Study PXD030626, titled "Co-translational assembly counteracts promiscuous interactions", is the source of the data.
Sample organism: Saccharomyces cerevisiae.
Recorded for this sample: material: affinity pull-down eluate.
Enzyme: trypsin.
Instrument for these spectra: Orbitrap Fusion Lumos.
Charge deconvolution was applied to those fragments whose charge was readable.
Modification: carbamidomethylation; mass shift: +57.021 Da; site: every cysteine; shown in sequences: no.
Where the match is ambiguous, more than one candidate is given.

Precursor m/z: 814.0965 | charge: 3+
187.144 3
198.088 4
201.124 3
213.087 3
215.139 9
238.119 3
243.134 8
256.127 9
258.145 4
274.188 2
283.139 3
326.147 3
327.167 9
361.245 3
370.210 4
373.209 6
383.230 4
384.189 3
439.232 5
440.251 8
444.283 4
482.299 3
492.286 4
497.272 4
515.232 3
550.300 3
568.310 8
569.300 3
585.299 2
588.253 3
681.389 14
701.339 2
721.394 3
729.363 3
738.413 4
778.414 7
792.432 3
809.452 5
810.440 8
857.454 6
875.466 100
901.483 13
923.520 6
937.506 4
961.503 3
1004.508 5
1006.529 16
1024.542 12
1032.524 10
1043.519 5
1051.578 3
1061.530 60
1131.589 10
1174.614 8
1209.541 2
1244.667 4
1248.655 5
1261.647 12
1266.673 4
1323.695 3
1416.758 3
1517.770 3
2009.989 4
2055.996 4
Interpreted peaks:
- y3, 361.245
- y4, 492.286
- y6, 721.394
- y7, 778.414
- y8, 875.466
- y9, 1004.508
- y10, 1061.530
- y11, 1174.614
- y12, 1261.647
- y15, 1517.770
- b2, 243.134
- b6, 569.300
- b9, 810.440
- b10, 923.520
- b12, 1051.578
- b14, 1266.673
- y8-H2O, 857.454
- y10-H2O, 1043.519
- b9-H2O, 792.432
- b14-H2O, 1248.655
- a2, 215.139
- int. SI, 201.124
- int. SIG, 258.145
- int. PGTA, 327.167
- int. IGAQ, 370.210
- int. PGTQ, 384.189
- int. PGTAI, 440.251
- int. PGTAIG, 497.272
- int. PGTQM, 515.232
Peptide candidates:
#1 LEPGTAIGAIGAQSIGEPGTQMTLK | 99%
Modified residues: none
Elemental formula: C105H178N28O36S
Error: -0.1 ppm
Share of listed intensity explained: 62%
Bonds covered: 14 of 24
From protein: DNA-directed RNA polymerase III subunit RPC1 (RPO31, P04051)
Residues: 1083-1107
Precursor neutral mass: 2439.268 Da
Order taken from the database: L1-E2, P3-A6, I7-A9, G11-A12, T20-Q21, T23-K25